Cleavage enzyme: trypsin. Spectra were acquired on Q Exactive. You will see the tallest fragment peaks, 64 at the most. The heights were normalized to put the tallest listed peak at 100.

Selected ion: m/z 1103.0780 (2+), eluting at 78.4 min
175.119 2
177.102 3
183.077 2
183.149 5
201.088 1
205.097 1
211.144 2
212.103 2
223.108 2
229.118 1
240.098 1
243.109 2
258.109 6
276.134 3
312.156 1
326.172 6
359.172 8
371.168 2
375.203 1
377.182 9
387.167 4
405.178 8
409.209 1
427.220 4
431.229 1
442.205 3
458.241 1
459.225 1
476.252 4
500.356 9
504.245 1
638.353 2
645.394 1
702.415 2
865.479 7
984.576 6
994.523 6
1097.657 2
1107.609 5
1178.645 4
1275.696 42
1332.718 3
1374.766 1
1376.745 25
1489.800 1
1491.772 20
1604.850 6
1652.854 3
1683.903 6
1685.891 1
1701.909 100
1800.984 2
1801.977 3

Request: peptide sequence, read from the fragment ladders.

The precursor ion at m/z 1103.0780 carries charge 2+, so its neutral mass is 2204.141 Da.

y ladder (C-terminus first), start = water + proton (19.018):
y1 175.119: +156.101 = R
y(n) 500.356: +325.237 = residues not identified by this step
y(n) 702.415: +202.059 = a gap that may be A + M, or D + S (this step gives no order)
y(n) 865.479: +163.064 = Y
y(n) 994.523: +129.044 = E
y(n) 1107.609: +113.086 = L/I
y(n) 1178.645: +71.036 = A
y(n) 1275.696: +97.051 = P
y(n) 1376.745: +101.049 = T
y(n) 1491.772: +115.027 = D
y(n) 1604.850: +113.078 = L/I
y(n) 1701.909: +97.059 = P
y(n) 1800.984: +99.075 = V
Difference between MH+ and the last y ion: 404.16 = residues not identified by this step

With a proton (1.007) as the starting point, the b ladder from the N-terminus reads:
b2 201.088: +200.081 = a gap that may be A + E (this step gives no order)
b3 258.109: +57.021 = G
b4 405.178: +147.069 = F
b5 504.245: +99.067 = V

Putting the steps together: [200.081]GFVPLDTPALEY[202.059][325.237]R. This is not a full sequence. I and L are not distinguished.

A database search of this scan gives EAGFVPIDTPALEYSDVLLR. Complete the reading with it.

200.081 = EA (calculated 200.080)
202.059 = SD (calculated 202.059)
325.237 = VLL (calculated 325.237)
Its calculated mass is 2204.136 Da, and the precursor gives 2204.141.

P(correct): 0.99
Fragment ions:
175.119  y1
177.102  internal GF-CO
183.077  b2-H2O
183.149  internal PI-CO
201.088  b2
205.097  internal GF
211.144  internal PI
229.118  internal ID
240.098  b3-H2O
258.109  b3
276.134  internal AGF
326.172  internal PID
375.203  internal AGFV
377.182  a4
387.167  b4-H2O
405.178  b4
427.220  internal PIDT
476.252  a5
500.356  y4
504.245  b5
638.353  y11^2
702.415  y6
865.479  y7
994.523  y8
1107.609  y9
1178.645  y10
1275.696  y11
1376.745  y12
1491.772  y13
1604.850  y14
1683.903  y15-H2O
1701.909  y15
1800.984  y16
1801.977  y16 M+1